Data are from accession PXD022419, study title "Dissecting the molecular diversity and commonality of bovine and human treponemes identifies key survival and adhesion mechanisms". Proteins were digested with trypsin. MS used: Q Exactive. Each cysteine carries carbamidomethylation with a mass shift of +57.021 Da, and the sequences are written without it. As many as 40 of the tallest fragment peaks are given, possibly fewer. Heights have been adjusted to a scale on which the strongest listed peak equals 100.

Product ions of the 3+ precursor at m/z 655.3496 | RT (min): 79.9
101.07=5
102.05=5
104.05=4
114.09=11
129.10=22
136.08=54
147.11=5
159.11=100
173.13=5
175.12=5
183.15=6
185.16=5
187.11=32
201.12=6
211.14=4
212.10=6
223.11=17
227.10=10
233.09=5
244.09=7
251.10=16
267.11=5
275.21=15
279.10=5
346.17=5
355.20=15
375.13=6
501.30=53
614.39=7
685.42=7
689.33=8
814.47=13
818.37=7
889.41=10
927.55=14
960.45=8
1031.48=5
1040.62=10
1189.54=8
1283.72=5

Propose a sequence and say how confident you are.
SVLSYMDQLLEALPEKK
Estimated confidence: confident

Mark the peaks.
147.11 -> y1, 275.21 -> y2, 501.30 -> y4, 614.39 -> y5, 685.42 -> y6, 814.47 -> y7, 927.55 -> y8, 1040.62 -> y9, 1283.72 -> y11, 187.11 -> b2, 129.10 -> y1-H2O, 159.11 -> a2, 173.13 -> int LS-CO, 183.15 -> int LP-CO, 201.12 -> int LS, 211.14 -> int LP, 223.11 -> int SY-CO, 227.10 -> int PE, 233.09 -> int SY-H2O, 244.09 -> int DQ, 251.10 -> int SY, 355.20 -> int PEK, 375.13 -> int MDQ, 101.07 -> Q immonium, 102.05 -> E immonium, 104.05 -> M immonium, 136.08 -> Y immonium

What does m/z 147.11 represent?
For m/z 147.11, the assignment is y1: the last residue (K), charge 1+.

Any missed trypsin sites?
Cleavage did not occur after K16; the total is 1.